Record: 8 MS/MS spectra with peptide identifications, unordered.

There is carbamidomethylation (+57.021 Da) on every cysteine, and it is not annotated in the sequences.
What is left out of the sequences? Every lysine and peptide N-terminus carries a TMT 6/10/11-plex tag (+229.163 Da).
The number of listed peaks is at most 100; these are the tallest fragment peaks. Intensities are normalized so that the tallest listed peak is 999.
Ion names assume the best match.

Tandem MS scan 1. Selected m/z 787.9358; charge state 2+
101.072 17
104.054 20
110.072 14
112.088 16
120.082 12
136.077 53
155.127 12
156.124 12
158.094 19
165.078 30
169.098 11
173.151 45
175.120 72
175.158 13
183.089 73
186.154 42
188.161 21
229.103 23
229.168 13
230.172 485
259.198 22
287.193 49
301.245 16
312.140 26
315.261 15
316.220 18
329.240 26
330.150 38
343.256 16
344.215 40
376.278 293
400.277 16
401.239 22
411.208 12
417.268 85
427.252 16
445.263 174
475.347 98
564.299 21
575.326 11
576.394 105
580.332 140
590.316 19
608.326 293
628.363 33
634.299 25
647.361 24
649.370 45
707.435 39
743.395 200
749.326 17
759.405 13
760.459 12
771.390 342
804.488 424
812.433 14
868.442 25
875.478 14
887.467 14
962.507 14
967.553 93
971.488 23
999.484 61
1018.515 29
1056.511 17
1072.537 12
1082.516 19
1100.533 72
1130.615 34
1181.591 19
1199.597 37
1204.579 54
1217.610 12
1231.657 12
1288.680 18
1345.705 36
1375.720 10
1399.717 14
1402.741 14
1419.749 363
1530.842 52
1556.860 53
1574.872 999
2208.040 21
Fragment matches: y(1) +K = 376.278, y(2) +V = 475.347, y(3) +T = 576.394, y(4) +M = 707.435, y(5) +P = 804.488, y(6) +Y = 967.553, y(7) +Y = 1130.615, y(8) +T = 1231.657, y(9) +G = 1288.680, b(1) +G = 287.193, b(2) +G = 344.215, b(3) +T = 445.263, b(4) +Y = 608.326, b(5) +Y = 771.390, b(6) +P = 868.442, b(7) +M = 999.484, b(8) +T = 1100.533, b(9) +V = 1199.597, b(3)-18 = 427.252, b(4)-18 = 590.316, b(8)-18 = 1082.516, b(9)-18 = 1181.591, a(1) = 259.198, a(2) = 316.220, a(3) = 417.268, a(4) = 580.332, a(5) = 743.395, a(7) = 971.488, a(8) = 1072.537, precursor = 1574.872, internal PM = 229.103, internal PMT-18 = 312.140, internal PMT = 330.150, immonium M = 104.054, immonium Y = 136.077, whole tag = 230.172
Proposed sequence: GGTYYPMTVK
Estimated probability: 99%
Other candidates: none found
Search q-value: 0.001; Observed mass: 1573.857 Da

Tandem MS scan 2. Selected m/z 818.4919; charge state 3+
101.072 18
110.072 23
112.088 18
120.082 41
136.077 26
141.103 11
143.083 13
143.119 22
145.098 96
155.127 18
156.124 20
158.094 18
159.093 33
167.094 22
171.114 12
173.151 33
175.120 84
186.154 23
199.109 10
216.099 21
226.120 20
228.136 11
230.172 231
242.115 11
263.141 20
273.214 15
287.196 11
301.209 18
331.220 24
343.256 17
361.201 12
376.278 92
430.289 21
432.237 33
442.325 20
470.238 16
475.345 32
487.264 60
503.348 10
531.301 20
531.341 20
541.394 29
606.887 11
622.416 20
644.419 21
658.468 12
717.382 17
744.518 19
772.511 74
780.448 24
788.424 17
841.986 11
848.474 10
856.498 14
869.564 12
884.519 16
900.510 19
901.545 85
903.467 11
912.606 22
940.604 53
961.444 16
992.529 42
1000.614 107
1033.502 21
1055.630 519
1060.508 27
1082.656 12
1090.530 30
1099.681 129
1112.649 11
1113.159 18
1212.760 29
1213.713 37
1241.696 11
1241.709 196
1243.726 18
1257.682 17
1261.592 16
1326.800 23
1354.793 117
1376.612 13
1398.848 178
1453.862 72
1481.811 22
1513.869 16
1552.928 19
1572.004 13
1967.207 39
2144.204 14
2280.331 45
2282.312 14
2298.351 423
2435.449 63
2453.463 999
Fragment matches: y(1) +R = 175.120, y(4) +PQS = 487.264, y(6) +GK = 901.545, y(7) +V = 1000.614, y(8) +V = 1099.681, y(9) +I = 1212.760, y(9)^2 = 606.887, y(10) +W = 1398.848, y(11) +D = 1513.869, b(1) +A = 301.209, b(2) +K = 658.468, b(3) +N = 772.511, b(4) +P = 869.564, b(5) +A = 940.604, b(6) +D = 1055.630, b(7) +W = 1241.709, b(8) +I = 1354.793, b(9) +V = 1453.862, b(10) +V = 1552.928, b(12) +GK = 1967.207, y(1)-17 = 158.094, y(4)-17 = 470.238, y(6)-17 = 884.519, y(8)-17 = 1082.656, a(1) = 273.214, a(3) = 744.518, a(5) = 912.606, a(7) = 1213.713, a(8) = 1326.800, precursor = 2453.463, immonium Q = 101.072, immonium R-17 = 112.088, immonium W = 159.093, whole tag = 230.172
Proposed sequence: AKNPADWIVVGKPQSR
Estimated probability: 99%
Other candidates: none found
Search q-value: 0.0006; Protein's organism: Cupriavidus necator; Observed mass: 2452.454 Da

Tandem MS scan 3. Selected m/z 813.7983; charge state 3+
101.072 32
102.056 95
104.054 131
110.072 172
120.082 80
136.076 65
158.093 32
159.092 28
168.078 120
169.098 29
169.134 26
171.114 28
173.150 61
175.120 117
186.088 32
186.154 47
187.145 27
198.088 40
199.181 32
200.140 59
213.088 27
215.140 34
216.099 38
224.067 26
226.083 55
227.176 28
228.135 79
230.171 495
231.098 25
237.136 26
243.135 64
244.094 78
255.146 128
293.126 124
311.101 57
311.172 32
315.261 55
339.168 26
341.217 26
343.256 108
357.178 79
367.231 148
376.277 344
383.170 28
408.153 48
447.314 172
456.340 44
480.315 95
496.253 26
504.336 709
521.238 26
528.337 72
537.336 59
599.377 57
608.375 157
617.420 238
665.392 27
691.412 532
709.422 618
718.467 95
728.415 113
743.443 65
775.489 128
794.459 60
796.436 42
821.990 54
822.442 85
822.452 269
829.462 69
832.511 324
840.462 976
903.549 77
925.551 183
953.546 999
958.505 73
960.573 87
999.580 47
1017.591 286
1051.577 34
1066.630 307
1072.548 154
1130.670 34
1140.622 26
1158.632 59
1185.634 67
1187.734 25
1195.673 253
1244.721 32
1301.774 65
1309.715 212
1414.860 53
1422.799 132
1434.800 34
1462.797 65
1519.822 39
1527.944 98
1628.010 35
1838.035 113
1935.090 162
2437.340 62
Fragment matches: y(1) +K = 376.277, y(2) +A = 447.314, y(3) +G = 504.336, y(4) +I = 617.420, y(5) +T = 718.467, y(6) +G = 775.489, y(7) +G = 832.511, y(8) +A = 903.549, y(9) +G = 960.573, y(10) +G = 1017.591, y(11) +L = 1130.670, y(12) +N = 1244.721, b(1) +H = 367.231, b(2) +L = 480.315, b(3) +G = 537.336, b(4) +A = 608.375, b(5) +T = 709.422, b(6) +M = 840.462, b(7) +I = 953.546, b(8) +I = 1066.630, b(9) +E = 1195.673, b(10) +N = 1309.715, b(11) +L = 1422.799, y(10)-18 = 999.580, b(5)-18 = 691.412, b(6)-18 = 822.452, b(12)-17 = 1462.797, b(13)-17 = 1519.822, a(7) = 925.551, internal LG = 171.114, internal GGA = 186.088, internal TI-28 = 187.145, internal GGT-18 = 198.088, internal II-28 = 199.181, internal NL-28 = 200.140, internal TI = 215.140, internal GGT = 216.099, internal EN-18 = 226.083, internal II = 227.176, internal NL = 228.135, internal IE = 243.135, internal EN = 244.094, internal IEN-18 = 339.168, internal IEN = 357.178, immonium E = 102.056, immonium M = 104.054, immonium H = 110.072, whole tag = 230.171
Proposed sequence: HLGATMIIENLGGAGGTIGAK
Estimated probability: 99%
Other candidates: none found
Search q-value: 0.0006; Protein's organism: Cupriavidus necator; Observed mass: 2438.373 Da

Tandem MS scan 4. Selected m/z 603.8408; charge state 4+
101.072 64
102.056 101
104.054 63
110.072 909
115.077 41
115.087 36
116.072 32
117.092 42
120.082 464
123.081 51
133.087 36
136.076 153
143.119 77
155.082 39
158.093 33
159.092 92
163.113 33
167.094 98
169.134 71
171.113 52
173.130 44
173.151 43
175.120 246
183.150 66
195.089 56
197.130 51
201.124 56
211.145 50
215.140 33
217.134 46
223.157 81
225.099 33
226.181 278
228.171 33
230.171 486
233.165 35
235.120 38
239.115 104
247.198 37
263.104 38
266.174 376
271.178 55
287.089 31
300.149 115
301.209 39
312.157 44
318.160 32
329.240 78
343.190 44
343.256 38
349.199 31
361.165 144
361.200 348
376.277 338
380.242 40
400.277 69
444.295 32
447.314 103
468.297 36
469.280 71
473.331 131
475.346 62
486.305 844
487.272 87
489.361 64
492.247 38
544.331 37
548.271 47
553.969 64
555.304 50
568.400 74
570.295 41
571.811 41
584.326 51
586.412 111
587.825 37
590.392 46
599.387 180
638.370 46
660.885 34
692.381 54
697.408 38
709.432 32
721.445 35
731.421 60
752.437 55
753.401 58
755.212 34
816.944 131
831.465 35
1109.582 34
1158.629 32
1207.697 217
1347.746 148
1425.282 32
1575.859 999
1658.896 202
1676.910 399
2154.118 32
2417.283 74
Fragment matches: y(1) +R = 175.120, y(4) +PTI = 486.305, y(5) +I = 599.387, b(1) +V = 329.240, b(2) +A = 400.277, b(4) +YE = 692.381, b(10) = 1347.746, b(12) +LD = 1575.859, b(13) +T = 1676.910, y(1)-17 = 158.093, y(2)-17 = 271.178, y(4)-18 = 468.297, y(4)-17 = 469.280, b(13)-18 = 1658.896, immonium E = 102.056, immonium H = 110.072, immonium Y = 136.076, whole tag = 230.171
Proposed sequence: VAYETIRDGLLDTHIPTIR
Estimated probability: 99%
Other candidates: none found
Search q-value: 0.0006; Protein's organism: Cupriavidus necator; Observed mass: 2411.334 Da

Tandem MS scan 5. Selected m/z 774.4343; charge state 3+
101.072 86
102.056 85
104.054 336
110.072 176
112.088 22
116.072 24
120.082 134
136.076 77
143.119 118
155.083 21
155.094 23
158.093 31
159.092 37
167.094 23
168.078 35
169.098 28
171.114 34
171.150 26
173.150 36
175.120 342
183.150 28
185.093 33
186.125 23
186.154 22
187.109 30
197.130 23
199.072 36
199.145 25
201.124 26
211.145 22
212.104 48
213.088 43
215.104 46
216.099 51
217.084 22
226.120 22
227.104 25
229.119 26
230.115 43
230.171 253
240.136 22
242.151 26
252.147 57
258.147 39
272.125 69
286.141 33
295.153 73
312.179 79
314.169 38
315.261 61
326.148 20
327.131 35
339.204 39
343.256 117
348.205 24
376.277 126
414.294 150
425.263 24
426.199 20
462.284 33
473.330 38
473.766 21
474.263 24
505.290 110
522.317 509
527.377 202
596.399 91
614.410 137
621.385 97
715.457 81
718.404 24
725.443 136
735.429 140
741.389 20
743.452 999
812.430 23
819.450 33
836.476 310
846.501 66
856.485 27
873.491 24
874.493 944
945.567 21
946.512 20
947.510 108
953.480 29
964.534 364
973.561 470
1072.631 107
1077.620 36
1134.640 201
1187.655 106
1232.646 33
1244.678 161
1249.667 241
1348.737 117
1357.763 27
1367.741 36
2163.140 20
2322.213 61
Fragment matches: y(1) +R = 175.120, y(2) +H = 312.179, y(3) +L = 425.263, y(4) +P = 522.317, y(5) +V = 621.385, y(6) +N = 735.429, y(7) +T = 836.476, y(8) +Q = 964.534, y(9) +I = 1077.620, y(10) +G = 1134.640, y(11) +D = 1249.667, y(12) +V = 1348.737, b(1) +I = 343.256, b(2) +A = 414.294, b(3) +L = 527.377, b(4) +S = 614.410, b(5) +E = 743.452, b(6) +M = 874.493, b(7) +V = 973.561, b(8) +V = 1072.631, b(9) +D = 1187.655, b(10) +G = 1244.678, b(11) +I = 1357.763, y(1)-17 = 158.093, y(2)-17 = 295.153, y(4)-17 = 505.290, y(6)-17 = 718.404, y(7)-17 = 819.450, y(8)-17 = 947.510, y(8)-18^2 = 473.766, y(8)-17^2 = 474.263, y(11)-17 = 1232.646, b(4)-18 = 596.399, b(5)-18 = 725.443, b(6)-18 = 856.485, a(1) = 315.261, a(5) = 715.457, a(6) = 846.501, a(7) = 945.567, internal GI-28 = 143.119, internal GI = 171.114, internal VV-28 = 171.150, internal PL-28 = 183.150, internal VD-28 = 187.109, internal VP = 197.130, internal SE-18 = 199.072, internal VV = 199.145, internal LS = 201.124, internal PL = 211.145, internal QT-18 = 212.104, internal VD = 215.104, internal TN = 216.099, internal SE = 217.084, internal QT = 230.115, internal IQ = 242.151, internal VDG = 272.125, internal DGI = 286.141, internal PLH = 348.205, immonium Q = 101.072, immonium E = 102.056, immonium M = 104.054, immonium H = 110.072, immonium R-17 = 112.088, whole tag = 230.171
Proposed sequence: IALSEMVVDGIQTNVPLHR
Estimated probability: 99%
Other candidates: none found
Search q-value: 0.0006; Protein's organism: Cupriavidus necator; Observed mass: 2320.281 Da

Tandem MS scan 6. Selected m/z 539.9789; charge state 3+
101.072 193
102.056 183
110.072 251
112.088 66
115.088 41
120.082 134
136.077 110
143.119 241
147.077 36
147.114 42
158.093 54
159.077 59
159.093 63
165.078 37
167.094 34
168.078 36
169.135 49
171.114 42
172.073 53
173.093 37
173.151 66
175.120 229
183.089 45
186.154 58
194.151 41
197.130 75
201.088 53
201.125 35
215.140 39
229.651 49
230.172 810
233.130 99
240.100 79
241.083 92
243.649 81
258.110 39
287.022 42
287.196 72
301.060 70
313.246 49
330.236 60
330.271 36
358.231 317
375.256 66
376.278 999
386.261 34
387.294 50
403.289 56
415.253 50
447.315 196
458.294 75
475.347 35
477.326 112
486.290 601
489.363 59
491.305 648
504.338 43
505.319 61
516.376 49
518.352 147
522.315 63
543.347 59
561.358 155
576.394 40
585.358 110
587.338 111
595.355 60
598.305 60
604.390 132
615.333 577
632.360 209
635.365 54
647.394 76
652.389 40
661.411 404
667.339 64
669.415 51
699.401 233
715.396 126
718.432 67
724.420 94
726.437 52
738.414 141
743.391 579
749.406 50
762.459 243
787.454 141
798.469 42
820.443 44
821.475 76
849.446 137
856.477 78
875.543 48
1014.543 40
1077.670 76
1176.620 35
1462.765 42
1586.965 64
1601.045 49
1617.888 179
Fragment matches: y(1) +K = 376.278, y(2) +D = 491.305, y(3) +I = 604.390, y(4) +G = 661.411, y(5) +T = 762.459, y(6) +L = 875.543, b(1) +G = 287.196, b(2) +A = 358.231, b(3) +Q = 486.290, b(4) +E = 615.333, b(5) +Q = 743.391, b(6) +L = 856.477, b(8) +TG = 1014.543, b(4)-17 = 598.305, a(2) = 330.236, a(3) = 458.294, a(4) = 587.338, a(5) = 715.396, immonium Q = 101.072, immonium E = 102.056, whole tag = 230.172
Proposed sequence: GAQEQLTGIDK
Estimated probability: 99%
Other candidates: none found
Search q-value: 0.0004; Protein's organism: Cupriavidus necator; Observed mass: 1616.915 Da

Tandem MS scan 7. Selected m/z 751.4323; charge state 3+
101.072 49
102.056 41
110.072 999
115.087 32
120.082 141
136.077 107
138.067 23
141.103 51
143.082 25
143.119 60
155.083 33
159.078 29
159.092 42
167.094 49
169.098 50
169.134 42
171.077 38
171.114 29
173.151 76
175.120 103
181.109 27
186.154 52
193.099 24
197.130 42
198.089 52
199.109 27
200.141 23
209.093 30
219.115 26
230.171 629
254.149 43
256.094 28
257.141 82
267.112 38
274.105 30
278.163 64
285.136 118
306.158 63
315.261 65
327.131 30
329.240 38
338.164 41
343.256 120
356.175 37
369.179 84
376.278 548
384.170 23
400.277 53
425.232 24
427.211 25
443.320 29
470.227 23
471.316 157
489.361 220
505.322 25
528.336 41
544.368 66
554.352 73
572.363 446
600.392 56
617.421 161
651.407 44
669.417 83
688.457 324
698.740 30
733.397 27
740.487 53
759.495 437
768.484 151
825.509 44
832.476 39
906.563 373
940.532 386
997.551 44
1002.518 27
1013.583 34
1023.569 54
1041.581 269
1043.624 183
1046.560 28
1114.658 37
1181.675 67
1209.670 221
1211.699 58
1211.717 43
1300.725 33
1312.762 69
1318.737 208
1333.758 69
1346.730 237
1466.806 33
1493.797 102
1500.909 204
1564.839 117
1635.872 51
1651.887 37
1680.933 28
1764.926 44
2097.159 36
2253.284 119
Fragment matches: y(1) +K = 376.278, y(2) +I = 489.361, y(3) +Q = 617.421, y(4) +A = 688.457, y(5) +A = 759.495, y(6) +F = 906.563, y(7) +H = 1043.624, y(8) +A = 1114.658, y(9) +P = 1211.717, y(10) +T = 1312.762, y(14) = 1680.933, b(1) +L = 343.256, b(2) +G = 400.277, b(3) +A = 471.316, b(4) +T = 572.363, b(5) +P = 669.417, b(6) +V = 768.484, b(7) +G = 825.509, b(8) +D = 940.532, b(9) +T = 1041.581, b(11) +PA = 1209.670, b(12) +H = 1346.730, b(13) +F = 1493.797, b(14) +A = 1564.839, b(15) +A = 1635.872, y(3)-17 = 600.392, y(12)-18 = 1466.806, b(4)-18 = 554.352, b(5)-18 = 651.407, b(9)-18 = 1023.569, a(1) = 315.261, a(3) = 443.320, a(4) = 544.368, a(6) = 740.487, a(9) = 1013.583, a(11) = 1181.675, a(12) = 1318.737, internal AA-28 = 115.087, internal PA-28 = 141.103, internal AA = 143.082, internal PA = 169.098, internal PV-28 = 169.134, internal TP-28 = 171.114, internal PV = 197.130, internal TP = 199.109, internal FA = 219.115, internal PVG = 254.149, internal GDT-18 = 256.094, internal HF-28 = 257.141, internal GDT = 274.105, internal HF = 285.136, internal PAH = 306.158, internal AHF = 356.175, internal PVGD = 369.179, internal AHFA = 427.211, internal PVGDT = 470.227, immonium Q = 101.072, immonium H = 110.072, immonium F = 120.082, whole tag = 230.171
Proposed sequence: LGATPVGDTPAHFAAQIK
Estimated probability: 99%
Other candidates: none found
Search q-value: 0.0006; Protein's organism: Cupriavidus necator; Observed mass: 2251.275 Da

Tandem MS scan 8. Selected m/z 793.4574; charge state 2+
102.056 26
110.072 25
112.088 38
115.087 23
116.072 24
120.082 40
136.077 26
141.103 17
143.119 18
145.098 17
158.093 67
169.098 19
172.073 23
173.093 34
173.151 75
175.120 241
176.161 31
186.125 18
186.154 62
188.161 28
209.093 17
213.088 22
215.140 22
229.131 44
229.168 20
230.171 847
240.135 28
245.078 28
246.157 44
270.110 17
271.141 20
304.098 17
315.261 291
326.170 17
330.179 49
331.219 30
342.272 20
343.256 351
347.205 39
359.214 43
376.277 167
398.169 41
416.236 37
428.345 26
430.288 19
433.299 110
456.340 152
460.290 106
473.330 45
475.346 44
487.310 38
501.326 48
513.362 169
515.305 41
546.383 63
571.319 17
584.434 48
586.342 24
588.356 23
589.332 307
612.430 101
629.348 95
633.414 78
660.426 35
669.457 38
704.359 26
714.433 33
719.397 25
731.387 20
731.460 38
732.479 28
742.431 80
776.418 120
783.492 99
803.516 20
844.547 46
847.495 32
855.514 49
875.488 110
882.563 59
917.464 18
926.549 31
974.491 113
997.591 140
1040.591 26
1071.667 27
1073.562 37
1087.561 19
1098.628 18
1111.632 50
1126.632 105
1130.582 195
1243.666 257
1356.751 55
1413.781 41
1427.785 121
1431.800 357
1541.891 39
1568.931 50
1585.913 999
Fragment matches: y(1) +R = 175.120, y(2) +A = 246.157, y(3) +T = 347.205, y(4) +I = 460.290, y(5) +E = 589.332, y(6) +D = 704.359, y(8) +NV = 917.464, y(9) +G = 974.491, y(10) +V = 1073.562, y(11) +G = 1130.582, y(12) +L = 1243.666, b(1) +I = 343.256, b(2) +L = 456.340, b(3) +G = 513.362, b(4) +V = 612.430, b(5) +G = 669.457, b(6) +N = 783.492, b(7) +V = 882.563, b(8) +D = 997.591, b(9) +E = 1126.632, y(1)-17 = 158.093, y(2)-17 = 229.131, y(3)-17 = 330.179, y(5)-18 = 571.319, a(1) = 315.261, a(2) = 428.345, a(4) = 584.434, precursor = 1585.913, internal VGN = 271.141, immonium E = 102.056, immonium R-17 = 112.088, whole tag = 230.171
Proposed sequence: ILGVGNVDEITAR
Estimated probability: 99%
Other candidates: none found
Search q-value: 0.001; Protein's organism: Cupriavidus necator; Observed mass: 1584.900 Da

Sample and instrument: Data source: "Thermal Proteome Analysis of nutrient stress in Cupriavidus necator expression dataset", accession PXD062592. Origin (species): Cupriavidus necator H16. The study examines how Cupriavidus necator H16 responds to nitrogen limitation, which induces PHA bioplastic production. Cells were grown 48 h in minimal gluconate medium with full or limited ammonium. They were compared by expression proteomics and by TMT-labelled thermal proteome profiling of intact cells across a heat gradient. The peptides come from proteins digested with trypsin. Note that the instrument was Q Exactive. Peaks come from MaxQuant's processed lists, in which most multiply charged fragments are given as 1+.